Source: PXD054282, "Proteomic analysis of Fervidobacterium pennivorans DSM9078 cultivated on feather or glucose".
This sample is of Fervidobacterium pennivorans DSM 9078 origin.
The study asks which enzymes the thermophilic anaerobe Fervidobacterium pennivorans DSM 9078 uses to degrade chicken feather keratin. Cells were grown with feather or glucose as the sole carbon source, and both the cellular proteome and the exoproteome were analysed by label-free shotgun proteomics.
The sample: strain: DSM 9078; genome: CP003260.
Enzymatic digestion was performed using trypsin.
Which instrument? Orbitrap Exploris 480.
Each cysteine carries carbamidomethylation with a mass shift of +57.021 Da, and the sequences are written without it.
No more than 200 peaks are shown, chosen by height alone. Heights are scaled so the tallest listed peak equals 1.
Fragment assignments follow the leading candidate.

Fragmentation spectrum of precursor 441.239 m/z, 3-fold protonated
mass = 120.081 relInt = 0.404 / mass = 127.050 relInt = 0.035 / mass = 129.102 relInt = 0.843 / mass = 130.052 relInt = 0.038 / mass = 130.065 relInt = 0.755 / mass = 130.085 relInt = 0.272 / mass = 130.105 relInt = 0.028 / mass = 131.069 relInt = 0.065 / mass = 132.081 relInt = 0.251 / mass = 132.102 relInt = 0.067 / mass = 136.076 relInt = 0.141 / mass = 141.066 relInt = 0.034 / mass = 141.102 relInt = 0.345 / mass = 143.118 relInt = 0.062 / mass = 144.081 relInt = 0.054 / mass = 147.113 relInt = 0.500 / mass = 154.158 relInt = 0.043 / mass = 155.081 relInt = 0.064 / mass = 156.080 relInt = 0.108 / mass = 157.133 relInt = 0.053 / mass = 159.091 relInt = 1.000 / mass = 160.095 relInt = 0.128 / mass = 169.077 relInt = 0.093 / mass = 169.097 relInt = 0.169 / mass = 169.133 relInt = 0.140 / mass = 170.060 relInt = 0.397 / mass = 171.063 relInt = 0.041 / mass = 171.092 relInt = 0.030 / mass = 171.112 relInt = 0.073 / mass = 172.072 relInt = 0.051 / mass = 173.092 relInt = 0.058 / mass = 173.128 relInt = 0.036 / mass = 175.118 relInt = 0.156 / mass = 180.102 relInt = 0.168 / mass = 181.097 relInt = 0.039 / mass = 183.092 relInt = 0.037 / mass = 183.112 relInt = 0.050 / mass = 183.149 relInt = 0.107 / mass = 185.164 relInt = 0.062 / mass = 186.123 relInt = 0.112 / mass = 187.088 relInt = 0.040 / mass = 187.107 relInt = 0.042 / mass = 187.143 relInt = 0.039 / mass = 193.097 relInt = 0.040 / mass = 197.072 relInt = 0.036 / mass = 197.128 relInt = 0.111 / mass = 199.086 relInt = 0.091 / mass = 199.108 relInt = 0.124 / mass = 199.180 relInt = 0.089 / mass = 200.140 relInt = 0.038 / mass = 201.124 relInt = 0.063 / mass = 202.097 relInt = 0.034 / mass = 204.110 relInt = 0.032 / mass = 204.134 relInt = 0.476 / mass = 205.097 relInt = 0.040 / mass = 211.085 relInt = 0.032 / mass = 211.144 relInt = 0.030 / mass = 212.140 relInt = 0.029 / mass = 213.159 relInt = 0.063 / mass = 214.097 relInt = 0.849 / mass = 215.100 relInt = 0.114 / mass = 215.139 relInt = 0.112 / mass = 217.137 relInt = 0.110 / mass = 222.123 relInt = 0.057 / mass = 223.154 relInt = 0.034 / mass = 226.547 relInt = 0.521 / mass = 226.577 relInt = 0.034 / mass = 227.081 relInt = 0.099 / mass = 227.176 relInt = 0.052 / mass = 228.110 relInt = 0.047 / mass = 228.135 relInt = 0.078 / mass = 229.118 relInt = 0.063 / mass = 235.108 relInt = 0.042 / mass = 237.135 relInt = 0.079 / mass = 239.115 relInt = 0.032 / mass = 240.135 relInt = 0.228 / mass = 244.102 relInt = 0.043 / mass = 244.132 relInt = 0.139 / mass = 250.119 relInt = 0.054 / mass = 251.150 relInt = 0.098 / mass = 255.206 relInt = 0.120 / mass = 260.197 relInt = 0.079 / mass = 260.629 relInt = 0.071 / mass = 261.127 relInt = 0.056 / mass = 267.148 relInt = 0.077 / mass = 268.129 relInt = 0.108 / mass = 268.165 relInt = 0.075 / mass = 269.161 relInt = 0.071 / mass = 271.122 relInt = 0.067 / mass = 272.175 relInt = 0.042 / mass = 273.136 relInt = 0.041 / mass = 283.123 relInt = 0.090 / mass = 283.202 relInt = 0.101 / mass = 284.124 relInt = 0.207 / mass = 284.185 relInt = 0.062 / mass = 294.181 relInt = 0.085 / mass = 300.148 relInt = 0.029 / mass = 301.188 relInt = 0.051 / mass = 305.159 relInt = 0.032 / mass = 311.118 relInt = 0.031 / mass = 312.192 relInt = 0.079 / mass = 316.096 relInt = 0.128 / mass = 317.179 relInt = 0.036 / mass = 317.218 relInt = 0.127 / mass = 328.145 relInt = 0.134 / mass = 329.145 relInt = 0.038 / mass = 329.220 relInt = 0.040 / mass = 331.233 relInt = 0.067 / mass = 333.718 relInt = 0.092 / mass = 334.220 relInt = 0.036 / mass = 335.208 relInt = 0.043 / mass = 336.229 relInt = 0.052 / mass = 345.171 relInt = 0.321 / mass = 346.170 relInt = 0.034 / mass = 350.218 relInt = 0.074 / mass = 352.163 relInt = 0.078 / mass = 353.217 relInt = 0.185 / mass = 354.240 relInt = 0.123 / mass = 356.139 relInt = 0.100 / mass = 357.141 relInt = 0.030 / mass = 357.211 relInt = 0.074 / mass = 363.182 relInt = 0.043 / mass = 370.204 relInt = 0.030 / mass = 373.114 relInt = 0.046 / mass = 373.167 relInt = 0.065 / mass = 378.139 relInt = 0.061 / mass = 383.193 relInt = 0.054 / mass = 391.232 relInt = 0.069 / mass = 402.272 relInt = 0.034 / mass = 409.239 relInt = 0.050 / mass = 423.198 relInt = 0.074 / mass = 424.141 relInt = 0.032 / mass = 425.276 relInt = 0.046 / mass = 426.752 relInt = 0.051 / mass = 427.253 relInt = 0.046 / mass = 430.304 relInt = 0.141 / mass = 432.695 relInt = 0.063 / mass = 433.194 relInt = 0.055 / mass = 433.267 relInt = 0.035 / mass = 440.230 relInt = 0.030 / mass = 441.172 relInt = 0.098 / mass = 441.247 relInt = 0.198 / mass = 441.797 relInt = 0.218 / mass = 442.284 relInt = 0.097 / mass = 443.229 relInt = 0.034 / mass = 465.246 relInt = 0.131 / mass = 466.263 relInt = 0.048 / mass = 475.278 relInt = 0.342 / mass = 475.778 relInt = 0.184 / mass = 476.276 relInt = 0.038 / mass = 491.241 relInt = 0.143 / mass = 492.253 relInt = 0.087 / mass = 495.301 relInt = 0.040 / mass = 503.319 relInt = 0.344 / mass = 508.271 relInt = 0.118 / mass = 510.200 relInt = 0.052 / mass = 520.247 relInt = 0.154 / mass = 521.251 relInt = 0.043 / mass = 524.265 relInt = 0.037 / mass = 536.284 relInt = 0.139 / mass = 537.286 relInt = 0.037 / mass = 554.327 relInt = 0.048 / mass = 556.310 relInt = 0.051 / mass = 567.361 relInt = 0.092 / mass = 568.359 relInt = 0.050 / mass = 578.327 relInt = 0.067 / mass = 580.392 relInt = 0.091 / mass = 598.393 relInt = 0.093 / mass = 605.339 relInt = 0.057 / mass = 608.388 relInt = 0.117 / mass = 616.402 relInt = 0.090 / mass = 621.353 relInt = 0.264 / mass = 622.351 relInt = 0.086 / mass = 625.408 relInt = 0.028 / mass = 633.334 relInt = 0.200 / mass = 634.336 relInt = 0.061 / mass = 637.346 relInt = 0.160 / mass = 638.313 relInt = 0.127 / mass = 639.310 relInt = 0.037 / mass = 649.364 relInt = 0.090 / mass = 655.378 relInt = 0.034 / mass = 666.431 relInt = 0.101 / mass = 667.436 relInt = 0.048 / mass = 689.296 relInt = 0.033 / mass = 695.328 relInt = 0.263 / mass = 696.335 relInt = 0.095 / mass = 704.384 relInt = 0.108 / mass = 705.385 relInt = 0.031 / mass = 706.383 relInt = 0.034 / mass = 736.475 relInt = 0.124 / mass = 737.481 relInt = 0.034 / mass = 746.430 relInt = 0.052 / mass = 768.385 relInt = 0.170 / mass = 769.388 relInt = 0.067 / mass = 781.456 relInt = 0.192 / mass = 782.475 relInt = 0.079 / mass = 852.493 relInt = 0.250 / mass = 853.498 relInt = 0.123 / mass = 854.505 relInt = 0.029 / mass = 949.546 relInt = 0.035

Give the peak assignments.
129.10,y1-H2O+
130.09,y1-NH3+
147.11,y1+
159.09,W immonium
160.10,W immonium iso1
186.12,y2-H2O+
187.11,y2-NH3+
204.13,y2+
284.12,int(PAD)
284.19,y5++
317.22,y3+
333.72,y6++
334.22,y6++ iso1
345.17,a2+
350.22,int(VHL)
352.16,int(DVH)
373.17,b2+
383.19,int(PADV)
391.23,y7++
423.20,int(ADVH)
426.75,y8++
427.25,y8++ iso1
430.30,y4+
465.25,int(DVHL)
475.28,y9++
475.78,y9++ iso1
476.28,y9++ iso2
567.36,y5+
568.36,y5+ iso1
633.33,int(PADVHL)
634.34,int(PADVHL) iso1
666.43,y6+
667.44,y6+ iso1
781.46,y7+
852.49,y8+
853.50,y8+ iso1
854.51,y8+ iso2
949.55,y9+

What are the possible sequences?
WWPADVHLIGK
Reliability: 99%

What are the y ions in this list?
y1, y2, y3, y4, y5, y6, y7, y8 and y9.

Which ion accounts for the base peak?
The signal at m/z 159.091 is annotated W immonium: the immonium ion of tryptophan.

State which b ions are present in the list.
b2.